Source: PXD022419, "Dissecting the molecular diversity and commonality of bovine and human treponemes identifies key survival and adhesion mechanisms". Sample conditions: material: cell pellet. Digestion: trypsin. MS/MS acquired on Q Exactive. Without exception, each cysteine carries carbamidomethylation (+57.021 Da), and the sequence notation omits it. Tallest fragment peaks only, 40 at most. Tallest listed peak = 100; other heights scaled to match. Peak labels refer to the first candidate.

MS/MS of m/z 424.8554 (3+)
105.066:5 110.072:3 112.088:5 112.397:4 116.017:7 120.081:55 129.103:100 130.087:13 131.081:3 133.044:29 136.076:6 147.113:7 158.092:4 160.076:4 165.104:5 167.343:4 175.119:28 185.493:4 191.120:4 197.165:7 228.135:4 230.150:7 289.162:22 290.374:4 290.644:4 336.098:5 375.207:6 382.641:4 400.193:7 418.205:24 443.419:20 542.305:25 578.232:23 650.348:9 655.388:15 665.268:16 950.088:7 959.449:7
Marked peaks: 175.119 [y1 +R] | 289.162 [y2 +N] | 418.205 [y3 +E] | 578.232 [y4 +C] | 665.268 [y5 +S] | 230.150 [b2 +TK] | 158.092 [y1-NH3] | 400.193 [y3-H2O] | 112.088 [imm. R-NH3] | 120.081 [imm. F] | 133.044 [imm. C(cam)]
Peptide call: TKAFCSCENR (near certain, 98%)
Elemental formula: C50H81N17O18S2 | Intensity explained: 44% | Order not shown by the fragments: T1-K2, A3-C5